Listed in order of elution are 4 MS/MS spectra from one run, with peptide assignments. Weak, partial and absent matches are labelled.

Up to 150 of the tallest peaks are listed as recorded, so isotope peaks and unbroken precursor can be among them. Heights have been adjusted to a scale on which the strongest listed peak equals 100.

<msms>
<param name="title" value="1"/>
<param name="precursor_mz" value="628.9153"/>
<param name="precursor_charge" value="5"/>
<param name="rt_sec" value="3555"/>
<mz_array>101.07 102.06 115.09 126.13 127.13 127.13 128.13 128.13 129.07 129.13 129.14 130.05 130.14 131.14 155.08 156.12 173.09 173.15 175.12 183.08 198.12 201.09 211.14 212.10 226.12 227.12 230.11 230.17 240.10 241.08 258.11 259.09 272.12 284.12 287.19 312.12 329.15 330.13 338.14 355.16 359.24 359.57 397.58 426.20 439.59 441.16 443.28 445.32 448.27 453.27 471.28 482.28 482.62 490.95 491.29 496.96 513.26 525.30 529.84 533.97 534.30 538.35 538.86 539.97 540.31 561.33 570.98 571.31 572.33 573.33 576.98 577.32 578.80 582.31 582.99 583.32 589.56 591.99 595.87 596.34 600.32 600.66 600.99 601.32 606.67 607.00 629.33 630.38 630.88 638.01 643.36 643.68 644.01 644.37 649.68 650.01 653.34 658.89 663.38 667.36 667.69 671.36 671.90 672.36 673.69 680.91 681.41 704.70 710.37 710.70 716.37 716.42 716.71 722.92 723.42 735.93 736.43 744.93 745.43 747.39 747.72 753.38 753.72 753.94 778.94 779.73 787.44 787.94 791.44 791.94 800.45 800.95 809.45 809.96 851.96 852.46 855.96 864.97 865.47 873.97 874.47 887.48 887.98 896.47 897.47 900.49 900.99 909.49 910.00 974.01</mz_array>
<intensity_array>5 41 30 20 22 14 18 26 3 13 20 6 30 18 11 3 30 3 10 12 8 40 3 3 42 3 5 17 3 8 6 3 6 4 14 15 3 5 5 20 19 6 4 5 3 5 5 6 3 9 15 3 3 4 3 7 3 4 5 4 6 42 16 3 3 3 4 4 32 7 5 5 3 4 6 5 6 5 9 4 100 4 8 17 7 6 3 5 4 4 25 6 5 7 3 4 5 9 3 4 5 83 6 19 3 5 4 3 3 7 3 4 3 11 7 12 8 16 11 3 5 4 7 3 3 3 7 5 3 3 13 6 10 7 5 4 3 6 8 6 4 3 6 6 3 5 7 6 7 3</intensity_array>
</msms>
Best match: [TMT6plex]-GPSEAPQEAEAEEGATS[Phospho]DGEK[TMT6plex]K[TMT6plex]R
Match confidence: 0.55
Other possibilities: [TMT6plex]-GPSEAPQEAEAEEGAT[Phospho]SDGEK[TMT6plex]K[TMT6plex]R (0.45)
Peak labels for the first candidate: b4 (600.32), b5 (671.36), y5++ (538.35), immonium E (102.06), a4 (572.33), tag reporter (130.14), tag reporter (128.13), a5 (643.36), tag reporter (127.13), tag reporter (126.13), PQE internal (355.16), tag reporter (129.14), b5 iso1 (672.36), y5+++ (359.24), tag reporter (128.13), tag reporter (131.14), b4 iso1 (601.32), whole tag (230.17), y10-H3PO4++ (744.93), y5++ iso1 (538.86), EAE-H2O internal (312.12), b3 (471.28), b1 (287.19), tag reporter (127.13), tag reporter (129.13), y10-H3PO4++ iso1 (745.43), y11-H3PO4++ (809.45), y1 (175.12), b3-H2O (453.27), y6++ (595.87), y13-H3PO4++ iso1 (910.00), a5 iso1 (644.37), y11-H3PO4++ iso1 (809.96), a4 iso1 (573.33), y12-H3PO4++ (873.97), y3++ (445.32), EGA internal (258.11), b7 (896.47), AEA internal (272.12), y13-H3PO4++ (909.49), y5+++ iso1 (359.57), EAE internal (330.13), GAT internal (230.11), y5-NH3++ (529.84), b5-H2O (653.34), immonium Q (101.07), y8-H3PO4++ (680.91), EAPQ internal (426.20), a3 (443.28), b4-H2O (582.31), y6+++ (397.58), y8-H3PO4++ iso1 (681.41), y9-H3PO4++ (716.42), y12-H3PO4++ iso1 (874.47), y14-H3PO4++ (974.01), EGA-H2O internal (240.10), GAT-H2O internal (212.10), QEA internal (329.15), b7 iso1 (897.47)

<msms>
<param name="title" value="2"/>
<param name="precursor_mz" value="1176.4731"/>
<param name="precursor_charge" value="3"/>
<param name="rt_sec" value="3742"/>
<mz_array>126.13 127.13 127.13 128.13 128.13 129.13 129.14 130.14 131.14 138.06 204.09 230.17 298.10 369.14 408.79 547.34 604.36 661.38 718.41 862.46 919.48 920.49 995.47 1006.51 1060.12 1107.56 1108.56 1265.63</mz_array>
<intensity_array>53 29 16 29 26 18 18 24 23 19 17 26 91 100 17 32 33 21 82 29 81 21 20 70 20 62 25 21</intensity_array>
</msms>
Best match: [Acetyl]-ADS[Phospho]ASESDTDAAGGGPAAM[Oxidation]QSSC[Carbamidomethyl]SATSGGSGGGGGGK[TMT6plex]
Match confidence: 0.45
Other possibilities: [Acetyl]-ADSASES[Phospho]DTDAAGGGPAAM[Oxidation]QSSC[Carbamidomethyl]SATSGGSGGGGGGK[TMT6plex] (0.15); [Acetyl]-ADSASESDTDAAGGGPAAM[Oxidation]QS[Phospho]SC[Carbamidomethyl]SATSGGSGGGGGGK[TMT6plex] (0.10); [Acetyl]-ADSASESDT[Phospho]DAAGGGPAAM[Oxidation]QSSC[Carbamidomethyl]SATSGGSGGGGGGK[TMT6plex] (0.10)
Peak labels for the first candidate: b4-H3PO4 (369.14), b3-H3PO4 (298.10), y7 (718.41), y10 (919.48), y11 (1006.51), y12 (1107.56), tag reporter (126.13), y5 (604.36), y4 (547.34), y9 (862.46), tag reporter (127.13), tag reporter (128.13), whole tag (230.17), tag reporter (128.13), y12 iso1 (1108.56), tag reporter (130.14), tag reporter (131.14), y14 (1265.63), y10 iso1 (920.49), y6 (661.38), tag reporter (129.14), tag reporter (129.13), tag reporter (127.13)

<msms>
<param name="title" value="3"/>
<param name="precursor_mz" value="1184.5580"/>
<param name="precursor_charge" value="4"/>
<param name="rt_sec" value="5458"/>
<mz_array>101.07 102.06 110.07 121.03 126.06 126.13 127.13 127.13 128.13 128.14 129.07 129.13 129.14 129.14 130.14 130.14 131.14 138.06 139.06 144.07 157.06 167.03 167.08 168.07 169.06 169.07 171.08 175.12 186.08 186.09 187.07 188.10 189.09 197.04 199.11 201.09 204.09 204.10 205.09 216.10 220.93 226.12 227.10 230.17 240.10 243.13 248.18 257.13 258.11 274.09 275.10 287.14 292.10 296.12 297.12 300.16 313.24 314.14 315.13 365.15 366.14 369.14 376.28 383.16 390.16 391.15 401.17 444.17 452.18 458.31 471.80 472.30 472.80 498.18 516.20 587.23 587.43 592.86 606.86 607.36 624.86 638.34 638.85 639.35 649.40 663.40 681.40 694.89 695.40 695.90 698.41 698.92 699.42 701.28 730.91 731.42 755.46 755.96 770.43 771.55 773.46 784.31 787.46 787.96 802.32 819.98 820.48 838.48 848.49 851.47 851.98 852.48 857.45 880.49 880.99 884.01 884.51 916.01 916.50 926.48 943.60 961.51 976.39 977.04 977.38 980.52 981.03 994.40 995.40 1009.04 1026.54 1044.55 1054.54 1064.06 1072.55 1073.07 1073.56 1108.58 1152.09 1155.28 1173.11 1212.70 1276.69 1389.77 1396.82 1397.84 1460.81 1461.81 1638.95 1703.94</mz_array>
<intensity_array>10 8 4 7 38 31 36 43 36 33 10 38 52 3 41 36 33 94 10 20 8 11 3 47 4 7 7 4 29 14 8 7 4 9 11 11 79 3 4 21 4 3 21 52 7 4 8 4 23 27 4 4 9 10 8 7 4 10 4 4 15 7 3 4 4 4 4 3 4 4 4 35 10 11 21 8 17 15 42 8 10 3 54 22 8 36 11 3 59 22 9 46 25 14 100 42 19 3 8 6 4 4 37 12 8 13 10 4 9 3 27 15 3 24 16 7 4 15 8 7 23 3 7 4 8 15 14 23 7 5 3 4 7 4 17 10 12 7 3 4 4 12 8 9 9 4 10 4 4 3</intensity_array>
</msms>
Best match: [TMT6plex]-K[TMT6plex]LAGDM[Oxidation]GELALEGAEGQAEGST[Phospho]PDK[TMT6plex]EASSQPESSDANTSS
Match confidence: 0.40
Other possibilities: [TMT6plex]-K[TMT6plex]LAGDM[Oxidation]GELALEGAEGQAEGSTPDK[TMT6plex]EAS[Phospho]SQPESSDANTSS (0.20); [TMT6plex]-K[TMT6plex]LAGDM[Oxidation]GELALEGAEGQAEGS[Phospho]TPDK[TMT6plex]EASSQPESSDANTSS (0.15); [TMT6plex]-K[TMT6plex]LAGDM[Oxidation]GELALEGAEGQAEGSTPDK[TMT6plex]EASS[Phospho]QPESSDANTSS (0.15)
Peak labels for the first candidate: b10++ (730.91), b9++ (695.40), b8++ (638.85), tag reporter (129.14), whole tag (230.17), tag reporter (127.13), b10++ iso1 (731.42), tag reporter (130.14), tag reporter (129.13), b11++ (787.46), tag reporter (127.13), tag reporter (130.14), tag reporter (128.13), b5++ (472.30), tag reporter (131.14), tag reporter (128.14), tag reporter (126.13), b12++ (851.98), b13++ (880.49), b5 (943.60), EGA internal (258.11), y10 (994.40), b8++ iso1 (639.35), b9++ iso1 (695.90), PESSD internal (516.20), b1 (587.43), b13++ iso1 (880.99), b12++ iso1 (852.48), b14++ (916.01), b15++ (980.52), b15++ iso1 (981.03), b11++ iso1 (787.96), b17++ iso1 (1073.56), b8-CH4SO (1212.70), b10 (1460.81), b5++ iso1 (472.80), b17++ (1073.07), PES internal (314.14), PES-H2O internal (296.12), immonium Q (101.07), b9 (1389.77), b10-CH4SO (1396.82), b14++ iso1 (916.50), y10-NH3 (977.38), immonium E (102.06), PDK[TMT6plex]EA internal (770.43), EGQ-H2O internal (297.12), PESSDA internal (587.23), b8 (1276.69), EGA-H2O internal (240.10), y10-H2O (976.39), GEL internal (300.16), y10 iso1 (995.40), b18++ (1108.58), b3 (771.55), b16++ (1009.04), y4-NH3 (391.15), GQA internal (257.13), PESS internal (401.17), b19++ (1173.11), b10 iso1 (1461.81), b12-CH4SO (1638.95), EGQ internal (315.13), ANT internal (287.14), y4-H2O (390.16), b17-H2O++ (1064.06), PDK[TMT6plex]EAS internal (857.45), tag reporter (129.14)

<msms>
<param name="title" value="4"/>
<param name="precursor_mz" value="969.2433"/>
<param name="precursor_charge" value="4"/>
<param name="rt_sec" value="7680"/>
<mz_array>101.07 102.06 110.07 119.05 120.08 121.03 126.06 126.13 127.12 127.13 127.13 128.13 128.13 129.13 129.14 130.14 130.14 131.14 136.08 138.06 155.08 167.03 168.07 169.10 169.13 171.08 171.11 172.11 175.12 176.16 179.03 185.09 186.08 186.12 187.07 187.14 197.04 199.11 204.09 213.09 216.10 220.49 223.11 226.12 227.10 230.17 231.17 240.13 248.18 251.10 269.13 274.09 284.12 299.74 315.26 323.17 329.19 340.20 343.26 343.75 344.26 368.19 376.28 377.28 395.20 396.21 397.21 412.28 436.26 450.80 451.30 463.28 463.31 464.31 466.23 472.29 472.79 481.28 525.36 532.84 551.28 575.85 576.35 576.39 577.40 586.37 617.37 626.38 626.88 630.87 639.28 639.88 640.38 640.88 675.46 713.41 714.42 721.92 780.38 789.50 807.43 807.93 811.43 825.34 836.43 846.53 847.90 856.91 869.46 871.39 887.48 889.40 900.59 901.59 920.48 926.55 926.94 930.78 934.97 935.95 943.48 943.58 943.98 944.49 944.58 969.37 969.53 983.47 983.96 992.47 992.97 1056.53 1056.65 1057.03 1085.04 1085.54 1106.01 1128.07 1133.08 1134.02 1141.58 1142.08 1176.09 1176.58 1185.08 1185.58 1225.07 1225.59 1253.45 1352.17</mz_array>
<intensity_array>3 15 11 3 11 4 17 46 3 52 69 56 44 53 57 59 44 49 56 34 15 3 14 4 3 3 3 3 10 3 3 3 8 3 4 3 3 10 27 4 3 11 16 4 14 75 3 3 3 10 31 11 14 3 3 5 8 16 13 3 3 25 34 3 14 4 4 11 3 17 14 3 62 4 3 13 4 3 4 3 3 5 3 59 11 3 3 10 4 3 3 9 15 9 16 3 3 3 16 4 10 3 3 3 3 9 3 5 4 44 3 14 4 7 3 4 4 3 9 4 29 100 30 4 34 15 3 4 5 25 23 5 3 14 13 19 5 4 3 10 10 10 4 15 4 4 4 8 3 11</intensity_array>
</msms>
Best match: [TMT6plex]-IS[Phospho]LNDDEEEK[TMT6plex]GTNPEGLSYSTLPGNVISK[TMT6plex]
Match confidence: 0.99
Chemical formula: C156[13C]12H273N37[15N]3O61P | Order taken from the database: S2-N13, P14-G16, L17-T21
Peak labels: y7 (943.58), whole tag (230.17), tag reporter (127.13), y2 (463.31), y3 (576.39), tag reporter (130.14), tag reporter (129.14), immonium Y (136.08), tag reporter (128.13), tag reporter (129.13), tag reporter (127.13), tag reporter (131.14), tag reporter (126.13), tag reporter (128.13), tag reporter (130.14), y1 (376.28), y7 iso1 (944.58), PGN internal (269.13), b13-H3PO4++ iso1 (943.98), b13-H3PO4++ (943.48), b13++ (992.47), PGNV internal (368.19), b13++ iso1 (992.97), b16-H3PO4++ iso1 (1085.54), SY-CO internal (223.11), y4 (675.46), PG internal (155.08), immonium E (102.06), PEG internal (284.12), PE internal (227.10), b16-H3PO4++ (1085.04), y7++ (472.29), b1 (343.26), y3 iso1 (577.40), b2-H3PO4 (412.28), PE-CO internal (199.11), b10-H3PO4++ (807.43), b17-H3PO4++ iso1 (1142.08), SY internal (251.10), b17-H3PO4++ (1141.58), b16++ (1134.02), y6 (846.53), b18-NH3++ (1225.59), b15-H3PO4++ (1056.53), b13-H2O++ iso1 (983.96), b3-H3PO4 (525.36), b12-NH3++ (926.94), b13-H3PO4++ iso2 (944.49), y7-NH3 (926.55), y2 iso1 (464.31), b6-H3PO4 (869.46), y7++ iso1 (472.79), EG internal (187.07), b13-H2O++ (983.47), y5 (789.50), b18-H2O++ (1225.07), PEGL internal (397.21), TN internal (216.10), whole tag iso1 (231.17), y1 iso1 (377.28), b10-H3PO4++ iso1 (807.93), tag reporter (127.12), PGNVI internal (481.28), b10-NH3++ (847.90), y8 (1056.65), b1 iso1 (344.26), a1 (315.26), GL internal (171.11)

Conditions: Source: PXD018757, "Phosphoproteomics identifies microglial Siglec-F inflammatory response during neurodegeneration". Species of origin: Mus musculus. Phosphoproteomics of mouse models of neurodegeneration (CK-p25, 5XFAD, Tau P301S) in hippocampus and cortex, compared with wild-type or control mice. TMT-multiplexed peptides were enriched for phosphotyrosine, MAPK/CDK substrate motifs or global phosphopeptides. Proteins were digested with trypsin. The fragmentation method was HCD.